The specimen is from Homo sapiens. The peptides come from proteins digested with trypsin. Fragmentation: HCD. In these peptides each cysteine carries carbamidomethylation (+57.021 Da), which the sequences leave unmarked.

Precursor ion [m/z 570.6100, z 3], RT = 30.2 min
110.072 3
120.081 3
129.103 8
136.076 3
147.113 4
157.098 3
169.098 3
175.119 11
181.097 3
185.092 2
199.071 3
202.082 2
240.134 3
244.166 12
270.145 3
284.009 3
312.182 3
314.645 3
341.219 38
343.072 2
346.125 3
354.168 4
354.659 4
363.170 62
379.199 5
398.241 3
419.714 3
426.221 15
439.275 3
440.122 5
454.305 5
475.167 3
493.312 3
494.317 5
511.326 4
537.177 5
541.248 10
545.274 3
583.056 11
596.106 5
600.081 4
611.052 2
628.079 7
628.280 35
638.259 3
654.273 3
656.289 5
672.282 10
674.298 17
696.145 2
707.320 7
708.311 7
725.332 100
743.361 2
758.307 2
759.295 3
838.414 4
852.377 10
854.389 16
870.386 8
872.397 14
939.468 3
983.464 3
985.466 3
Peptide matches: {"(ac)-SSEEKAPTLPSDNHR": 0.99}
Modifications: acetylation on the N-terminus
Molecular formula: C70H112N22O28
Monoisotopic mass: 1708.8016 Da
Explained intensity: 64%
Bonds covered: 10 of 14
Protein: Ataxin-1 (ATXN1, P54253)
Species: Homo sapiens
Residues whose order the peaks leave open: S1-E3, K5-A6, N13-H14
Assignments: 110.072 (immonium H); 157.098 (internal-PS-CO); 169.098 (internal-AP); 175.119 (y1); 185.092 (internal-PS); 199.071 (b2-H2O); 270.145 (internal-APT); 314.645 (y5 2+); 346.125 (b3); 354.168 (y6-H2O 2+); 354.659 (y6-NH3 2+); 363.170 (y6 2+); 398.241 (internal-KAPT); 419.714 (y7 2+); 426.221 (y3); 475.167 (b4); 541.248 (y4); 545.274 (y10-H2O 2+); 628.280 (y5); 656.289 (b6-H2O); 674.298 (b6); 707.320 (y6-H2O); 708.311 (y6-NH3); 725.332 (y6); 838.414 (y7); 854.389 (b8-H2O); 872.397 (b8); 939.468 (y8)